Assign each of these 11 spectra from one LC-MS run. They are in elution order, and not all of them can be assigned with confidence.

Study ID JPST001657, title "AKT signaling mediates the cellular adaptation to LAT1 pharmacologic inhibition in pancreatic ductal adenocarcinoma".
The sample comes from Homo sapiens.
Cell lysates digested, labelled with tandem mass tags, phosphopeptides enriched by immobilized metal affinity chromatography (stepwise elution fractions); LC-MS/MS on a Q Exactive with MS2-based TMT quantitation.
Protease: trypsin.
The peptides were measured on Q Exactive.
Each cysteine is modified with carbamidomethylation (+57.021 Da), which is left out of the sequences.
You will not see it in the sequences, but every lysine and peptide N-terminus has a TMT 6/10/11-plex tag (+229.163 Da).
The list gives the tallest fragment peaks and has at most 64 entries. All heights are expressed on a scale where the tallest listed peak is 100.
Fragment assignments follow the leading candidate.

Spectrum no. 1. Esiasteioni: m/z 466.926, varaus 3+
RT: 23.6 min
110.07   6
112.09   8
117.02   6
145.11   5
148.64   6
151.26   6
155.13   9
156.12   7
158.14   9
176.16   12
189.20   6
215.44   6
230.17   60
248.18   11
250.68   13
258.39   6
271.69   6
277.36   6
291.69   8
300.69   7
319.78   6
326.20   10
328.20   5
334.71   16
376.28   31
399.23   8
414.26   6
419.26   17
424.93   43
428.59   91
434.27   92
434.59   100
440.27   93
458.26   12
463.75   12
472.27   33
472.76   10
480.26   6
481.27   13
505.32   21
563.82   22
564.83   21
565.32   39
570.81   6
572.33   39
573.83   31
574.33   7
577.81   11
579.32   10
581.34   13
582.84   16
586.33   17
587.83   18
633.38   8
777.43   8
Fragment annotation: nothing assigned
Top candidate: unidentified

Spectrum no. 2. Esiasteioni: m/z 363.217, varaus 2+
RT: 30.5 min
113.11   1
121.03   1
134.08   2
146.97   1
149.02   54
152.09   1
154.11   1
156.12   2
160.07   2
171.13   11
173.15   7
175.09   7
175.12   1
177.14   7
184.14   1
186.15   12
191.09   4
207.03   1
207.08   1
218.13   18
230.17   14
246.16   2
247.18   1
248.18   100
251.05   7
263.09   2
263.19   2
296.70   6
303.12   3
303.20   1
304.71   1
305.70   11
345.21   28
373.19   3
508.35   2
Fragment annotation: nothing assigned
Top candidate: not identified

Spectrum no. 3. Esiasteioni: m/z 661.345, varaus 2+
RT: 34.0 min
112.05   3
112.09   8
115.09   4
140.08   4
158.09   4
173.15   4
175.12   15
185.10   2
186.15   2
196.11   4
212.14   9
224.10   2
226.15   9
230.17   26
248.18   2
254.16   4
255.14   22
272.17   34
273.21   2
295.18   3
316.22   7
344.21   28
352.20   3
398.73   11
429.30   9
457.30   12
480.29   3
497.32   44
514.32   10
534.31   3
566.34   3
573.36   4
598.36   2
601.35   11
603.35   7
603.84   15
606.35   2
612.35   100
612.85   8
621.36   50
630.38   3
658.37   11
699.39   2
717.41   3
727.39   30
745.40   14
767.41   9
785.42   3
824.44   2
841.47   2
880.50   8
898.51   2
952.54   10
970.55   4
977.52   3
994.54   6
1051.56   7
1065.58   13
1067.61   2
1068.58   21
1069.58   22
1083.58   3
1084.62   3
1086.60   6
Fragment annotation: nothing assigned
Top candidate: not identified

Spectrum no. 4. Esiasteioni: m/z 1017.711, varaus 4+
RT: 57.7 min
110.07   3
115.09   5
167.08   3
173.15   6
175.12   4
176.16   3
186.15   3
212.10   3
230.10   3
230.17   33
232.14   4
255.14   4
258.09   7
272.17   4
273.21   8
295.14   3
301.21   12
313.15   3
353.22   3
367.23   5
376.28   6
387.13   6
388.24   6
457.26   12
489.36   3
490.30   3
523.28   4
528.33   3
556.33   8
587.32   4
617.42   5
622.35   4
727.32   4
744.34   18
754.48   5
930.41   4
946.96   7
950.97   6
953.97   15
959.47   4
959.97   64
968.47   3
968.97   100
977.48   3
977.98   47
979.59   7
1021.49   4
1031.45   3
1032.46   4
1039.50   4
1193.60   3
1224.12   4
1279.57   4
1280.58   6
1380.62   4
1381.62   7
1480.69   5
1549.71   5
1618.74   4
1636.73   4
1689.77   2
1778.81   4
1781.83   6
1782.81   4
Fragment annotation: 110.07 imm H, 230.17 whole tag, 367.23 b1, 376.28 y1, 489.36 y2, 490.30 y6++, 523.28 b3-H3PO4, 617.42 y3, 622.35 b4-H3PO4, 754.48 y4, 979.59 y6, 1039.50 b8-H3PO4, 1224.12 y21-H3PO4++
Top candidate: HS[+79.9663]SVSDSQPCEPPSVGTEYSQGAS[+79.9663]PQPQHQLK (15%) / HSS[+79.9663]VSDSQPCEPPSVGTEYSQGAS[+79.9663]PQPQHQLK (10%) / HSSVS[+79.9663]DSQPCEPPSVGTEYSQGAS[+79.9663]PQPQHQLK (10%) / HSSVSDS[+79.9663]QPCEPPSVGTEYSQGAS[+79.9663]PQPQHQLK (10%)
These differ only in where the modification sits.

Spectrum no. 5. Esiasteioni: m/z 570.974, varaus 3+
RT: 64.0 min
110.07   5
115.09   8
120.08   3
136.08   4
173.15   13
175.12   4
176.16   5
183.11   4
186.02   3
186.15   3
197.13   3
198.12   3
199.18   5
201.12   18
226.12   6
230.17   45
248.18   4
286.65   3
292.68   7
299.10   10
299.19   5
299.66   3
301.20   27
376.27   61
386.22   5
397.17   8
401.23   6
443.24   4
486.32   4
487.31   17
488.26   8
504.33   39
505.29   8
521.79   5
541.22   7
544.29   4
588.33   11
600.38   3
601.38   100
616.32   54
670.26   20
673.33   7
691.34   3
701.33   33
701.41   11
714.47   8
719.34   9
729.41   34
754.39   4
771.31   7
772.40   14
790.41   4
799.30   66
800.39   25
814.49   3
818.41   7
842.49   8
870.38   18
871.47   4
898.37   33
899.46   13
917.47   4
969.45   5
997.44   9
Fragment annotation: nothing assigned
Top candidate: unidentified

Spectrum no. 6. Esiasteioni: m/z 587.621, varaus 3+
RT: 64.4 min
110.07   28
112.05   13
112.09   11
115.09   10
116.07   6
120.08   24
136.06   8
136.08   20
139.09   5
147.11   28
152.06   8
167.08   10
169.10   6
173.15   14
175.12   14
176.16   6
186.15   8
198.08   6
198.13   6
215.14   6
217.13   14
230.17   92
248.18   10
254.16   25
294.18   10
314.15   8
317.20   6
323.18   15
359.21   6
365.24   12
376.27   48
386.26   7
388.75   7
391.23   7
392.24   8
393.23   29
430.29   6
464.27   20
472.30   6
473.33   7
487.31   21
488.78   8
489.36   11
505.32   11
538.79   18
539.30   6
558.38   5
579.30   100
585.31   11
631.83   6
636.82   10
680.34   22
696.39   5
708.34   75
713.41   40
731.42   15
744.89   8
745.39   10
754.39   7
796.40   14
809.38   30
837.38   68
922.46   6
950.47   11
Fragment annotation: nothing assigned
Top candidate: no reliable match

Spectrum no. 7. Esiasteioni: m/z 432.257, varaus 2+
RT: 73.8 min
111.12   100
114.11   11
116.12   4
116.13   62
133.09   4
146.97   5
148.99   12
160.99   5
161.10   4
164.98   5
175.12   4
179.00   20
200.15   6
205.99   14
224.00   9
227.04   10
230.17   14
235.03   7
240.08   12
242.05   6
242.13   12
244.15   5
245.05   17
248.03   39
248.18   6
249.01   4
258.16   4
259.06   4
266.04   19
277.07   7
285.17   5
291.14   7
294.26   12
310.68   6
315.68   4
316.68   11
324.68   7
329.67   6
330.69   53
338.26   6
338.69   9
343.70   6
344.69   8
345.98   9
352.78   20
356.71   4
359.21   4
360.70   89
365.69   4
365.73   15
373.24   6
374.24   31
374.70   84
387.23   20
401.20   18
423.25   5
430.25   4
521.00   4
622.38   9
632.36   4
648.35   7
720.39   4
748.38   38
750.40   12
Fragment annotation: nothing assigned
Top candidate: no confident match

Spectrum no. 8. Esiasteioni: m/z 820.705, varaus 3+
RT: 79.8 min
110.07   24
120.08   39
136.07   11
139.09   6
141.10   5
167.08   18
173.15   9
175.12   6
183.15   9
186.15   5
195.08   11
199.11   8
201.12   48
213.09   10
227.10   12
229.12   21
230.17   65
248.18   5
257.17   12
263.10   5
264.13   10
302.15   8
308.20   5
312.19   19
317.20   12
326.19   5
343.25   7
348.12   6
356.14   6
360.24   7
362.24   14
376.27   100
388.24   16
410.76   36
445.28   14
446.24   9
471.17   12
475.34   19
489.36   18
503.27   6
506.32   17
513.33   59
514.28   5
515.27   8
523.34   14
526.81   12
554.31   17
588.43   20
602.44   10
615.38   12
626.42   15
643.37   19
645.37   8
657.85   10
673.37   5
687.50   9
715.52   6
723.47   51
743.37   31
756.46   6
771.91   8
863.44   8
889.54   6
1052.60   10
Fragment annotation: nothing assigned
Top candidate: unassigned

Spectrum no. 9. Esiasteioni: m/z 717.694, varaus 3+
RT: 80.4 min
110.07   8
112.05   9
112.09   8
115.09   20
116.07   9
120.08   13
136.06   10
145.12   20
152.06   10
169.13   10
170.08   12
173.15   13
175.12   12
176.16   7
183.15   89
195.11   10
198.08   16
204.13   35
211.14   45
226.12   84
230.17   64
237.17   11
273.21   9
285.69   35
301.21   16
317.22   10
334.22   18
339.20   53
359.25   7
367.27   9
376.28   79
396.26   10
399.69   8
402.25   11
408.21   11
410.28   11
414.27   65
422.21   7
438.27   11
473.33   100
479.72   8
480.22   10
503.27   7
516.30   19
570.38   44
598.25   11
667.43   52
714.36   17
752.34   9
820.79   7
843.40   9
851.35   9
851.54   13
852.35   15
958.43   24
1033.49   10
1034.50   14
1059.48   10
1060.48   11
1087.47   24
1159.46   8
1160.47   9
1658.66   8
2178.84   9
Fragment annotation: nothing assigned
Top candidate: no confident match

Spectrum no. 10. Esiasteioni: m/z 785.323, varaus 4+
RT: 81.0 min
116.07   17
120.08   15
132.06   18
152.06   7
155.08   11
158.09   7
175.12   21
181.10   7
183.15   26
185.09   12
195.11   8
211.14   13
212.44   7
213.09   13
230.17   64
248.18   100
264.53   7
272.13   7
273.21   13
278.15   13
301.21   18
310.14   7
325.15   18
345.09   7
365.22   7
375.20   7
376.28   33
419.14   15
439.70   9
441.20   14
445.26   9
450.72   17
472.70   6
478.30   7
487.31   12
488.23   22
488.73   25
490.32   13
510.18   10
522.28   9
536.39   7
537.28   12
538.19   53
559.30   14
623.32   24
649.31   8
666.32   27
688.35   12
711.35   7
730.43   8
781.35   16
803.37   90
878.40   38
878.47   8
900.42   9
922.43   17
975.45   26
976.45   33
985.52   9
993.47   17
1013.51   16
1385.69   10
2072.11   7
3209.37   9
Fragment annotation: nothing assigned
Top candidate: no peptide assigned

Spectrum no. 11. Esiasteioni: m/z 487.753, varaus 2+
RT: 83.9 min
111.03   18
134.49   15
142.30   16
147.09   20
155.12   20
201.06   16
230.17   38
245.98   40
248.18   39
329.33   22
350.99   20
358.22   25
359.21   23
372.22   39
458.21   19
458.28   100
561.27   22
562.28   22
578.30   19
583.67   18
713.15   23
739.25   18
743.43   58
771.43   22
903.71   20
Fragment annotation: nothing assigned
Top candidate: not identified